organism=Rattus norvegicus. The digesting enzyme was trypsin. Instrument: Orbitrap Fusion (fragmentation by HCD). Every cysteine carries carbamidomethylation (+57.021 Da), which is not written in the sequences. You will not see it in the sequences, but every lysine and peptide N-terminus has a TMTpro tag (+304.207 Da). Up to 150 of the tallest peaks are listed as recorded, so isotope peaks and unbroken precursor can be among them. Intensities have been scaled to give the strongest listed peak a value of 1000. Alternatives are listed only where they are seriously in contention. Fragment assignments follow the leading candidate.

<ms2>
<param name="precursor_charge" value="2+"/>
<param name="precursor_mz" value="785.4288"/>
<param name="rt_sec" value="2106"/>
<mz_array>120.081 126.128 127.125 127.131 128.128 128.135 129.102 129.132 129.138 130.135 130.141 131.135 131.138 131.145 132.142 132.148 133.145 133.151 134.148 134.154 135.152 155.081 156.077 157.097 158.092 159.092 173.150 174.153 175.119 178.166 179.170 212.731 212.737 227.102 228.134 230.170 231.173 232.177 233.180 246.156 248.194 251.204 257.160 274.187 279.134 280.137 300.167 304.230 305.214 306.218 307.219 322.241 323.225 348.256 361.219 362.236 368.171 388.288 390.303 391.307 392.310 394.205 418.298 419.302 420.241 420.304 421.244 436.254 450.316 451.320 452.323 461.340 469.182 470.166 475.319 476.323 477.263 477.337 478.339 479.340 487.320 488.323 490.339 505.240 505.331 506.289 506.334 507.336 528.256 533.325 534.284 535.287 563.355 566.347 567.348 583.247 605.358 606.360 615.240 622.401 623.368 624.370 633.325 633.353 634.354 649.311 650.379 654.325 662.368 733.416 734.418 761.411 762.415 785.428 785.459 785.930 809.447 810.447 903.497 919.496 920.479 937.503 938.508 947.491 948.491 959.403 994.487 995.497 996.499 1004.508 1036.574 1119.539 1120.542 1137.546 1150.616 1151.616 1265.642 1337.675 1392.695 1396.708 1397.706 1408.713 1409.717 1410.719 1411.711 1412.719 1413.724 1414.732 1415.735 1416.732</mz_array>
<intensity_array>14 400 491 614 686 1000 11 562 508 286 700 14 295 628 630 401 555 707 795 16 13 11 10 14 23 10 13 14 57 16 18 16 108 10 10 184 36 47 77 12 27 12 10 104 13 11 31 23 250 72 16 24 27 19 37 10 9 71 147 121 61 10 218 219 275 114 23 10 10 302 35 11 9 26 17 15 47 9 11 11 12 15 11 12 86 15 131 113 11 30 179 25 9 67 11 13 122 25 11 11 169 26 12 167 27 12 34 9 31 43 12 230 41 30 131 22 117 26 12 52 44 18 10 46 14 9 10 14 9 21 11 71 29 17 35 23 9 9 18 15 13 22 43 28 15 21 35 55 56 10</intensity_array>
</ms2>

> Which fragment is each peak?
y1+ = 451.320, y2+ = 566.347, y3+ = 623.368, y4+ = 809.447, y5+ = 937.503, y6+ = 1036.574, y8+ = 1150.616, b1+ = 420.241, b2+ = 477.263, b3+ = 534.284, b4+ = 633.353, b5+ = 761.411, b6+ = 947.491, b7+ = 1004.508, b8+ = 1119.539, y3-H2O+ = 605.358, y5-H2O+ = 919.496, y5-NH3+ = 920.479, a3+ = 506.289, a5+ = 733.416, precursor++ = 785.428, GV-CO internal = 129.102, GV internal = 157.097, VQ internal = 228.134, imm(W) = 159.092, tag ion = 305.214, reporter ion = 126.128, reporter ion = 127.125, reporter ion = 127.131, reporter ion = 128.128, reporter ion = 128.135, reporter ion = 129.132, reporter ion = 129.138, reporter ion = 130.135, reporter ion = 130.141, reporter ion = 131.135, reporter ion = 131.138, reporter ion = 131.145, reporter ion = 132.142, reporter ion = 132.148, reporter ion = 133.145, reporter ion = 133.151, reporter ion = 134.148, reporter ion = 134.154, reporter ion = 135.152, tag ion 13C = 306.218, tag ion 13C2 = 307.219, b1+ 13C = 421.244, y1+ 13C = 452.323, b3+ 13C = 535.287, y2+ 13C = 567.348, y3-H2O+ 13C = 606.360, y3+ 13C = 624.370, b4+ 13C = 634.354, a5+ 13C = 734.418, b5+ 13C = 762.415, precursor++ 13C = 785.930, y4+ 13C = 810.447, y5+ 13C = 938.508, b6+ 13C = 948.491, b8+ 13C = 1120.542, y8+ 13C = 1151.616

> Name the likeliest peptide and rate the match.
DGGVQWGDK 99%

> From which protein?
Immunoglobulin superfamily member 3 (Igsf3, A0A8I6AJX2), residues 621 to 629.